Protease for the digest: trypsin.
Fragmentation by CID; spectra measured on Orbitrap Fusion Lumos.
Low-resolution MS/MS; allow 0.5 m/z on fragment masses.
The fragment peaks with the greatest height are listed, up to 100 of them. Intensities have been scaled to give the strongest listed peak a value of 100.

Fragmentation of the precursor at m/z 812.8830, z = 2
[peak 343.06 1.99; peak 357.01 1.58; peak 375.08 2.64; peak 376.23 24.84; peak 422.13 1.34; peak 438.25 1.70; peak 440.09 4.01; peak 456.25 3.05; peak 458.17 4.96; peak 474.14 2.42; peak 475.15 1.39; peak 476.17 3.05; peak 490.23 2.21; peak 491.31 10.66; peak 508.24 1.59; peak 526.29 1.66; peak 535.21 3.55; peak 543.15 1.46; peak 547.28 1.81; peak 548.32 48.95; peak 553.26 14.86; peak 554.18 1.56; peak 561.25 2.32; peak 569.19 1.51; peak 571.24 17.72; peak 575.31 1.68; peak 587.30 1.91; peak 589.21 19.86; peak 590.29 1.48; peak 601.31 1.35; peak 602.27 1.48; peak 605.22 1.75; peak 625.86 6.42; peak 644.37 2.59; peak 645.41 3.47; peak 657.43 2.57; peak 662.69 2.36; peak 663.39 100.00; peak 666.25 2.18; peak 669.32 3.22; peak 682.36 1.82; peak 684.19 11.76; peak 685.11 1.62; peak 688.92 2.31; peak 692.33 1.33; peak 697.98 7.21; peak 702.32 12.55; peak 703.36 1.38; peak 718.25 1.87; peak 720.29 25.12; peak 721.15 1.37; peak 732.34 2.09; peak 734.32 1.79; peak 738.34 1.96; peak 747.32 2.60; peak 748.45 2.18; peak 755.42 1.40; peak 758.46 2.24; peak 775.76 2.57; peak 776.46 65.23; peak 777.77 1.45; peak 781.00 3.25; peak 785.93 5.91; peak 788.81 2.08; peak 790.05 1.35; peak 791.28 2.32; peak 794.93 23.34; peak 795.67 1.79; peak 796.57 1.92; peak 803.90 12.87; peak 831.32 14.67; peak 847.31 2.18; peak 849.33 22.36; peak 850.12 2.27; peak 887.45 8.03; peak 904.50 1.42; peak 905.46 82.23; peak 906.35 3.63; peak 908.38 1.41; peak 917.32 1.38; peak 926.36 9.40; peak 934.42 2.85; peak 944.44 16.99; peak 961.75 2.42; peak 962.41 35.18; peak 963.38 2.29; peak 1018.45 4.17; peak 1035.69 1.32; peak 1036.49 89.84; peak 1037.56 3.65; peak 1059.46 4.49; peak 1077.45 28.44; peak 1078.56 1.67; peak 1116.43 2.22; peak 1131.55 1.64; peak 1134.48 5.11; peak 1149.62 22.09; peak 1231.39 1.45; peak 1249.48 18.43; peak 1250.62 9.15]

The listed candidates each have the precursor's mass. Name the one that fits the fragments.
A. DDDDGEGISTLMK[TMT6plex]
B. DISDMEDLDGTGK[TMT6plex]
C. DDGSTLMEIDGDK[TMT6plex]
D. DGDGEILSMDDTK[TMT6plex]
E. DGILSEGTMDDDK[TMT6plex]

The peptide is DDGSTLMEIDGDK[TMT6plex] (C).

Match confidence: 0.99
Explained peaks: 375.08 = b4, 376.23 = y1, 458.17 = b5-H2O, 476.17 = b5, 491.31 = y2, 548.32 = y3, 561.25 = a6, 571.24 = b6-H2O, 589.21 = b6, 590.29 = b6 iso1, 625.86 = y9^2, 645.41 = y4-H2O, 663.39 = y4, 669.32 = y10^2, 697.98 = y11^2, 702.32 = b7-H2O, 703.36 = b7-H2O iso1, 720.29 = b7, 721.15 = b7 iso1, 758.46 = y5-H2O, 776.46 = y5, 803.90 = p-H2O^2, 831.32 = b8-H2O, 849.33 = b8, 887.45 = y6-H2O, 905.46 = y6, 906.35 = y6 iso1, 934.42 = a9, 944.44 = b9-H2O, 962.41 = b9, 963.38 = b9 iso1, 1018.45 = y7-H2O, 1036.49 = y7, 1037.56 = y7 iso1, 1059.46 = b10-H2O, 1077.45 = b10, 1078.56 = b10 iso1, 1116.43 = b11-H2O, 1134.48 = b11, 1149.62 = y8, 1249.48 = b12, 1250.62 = y9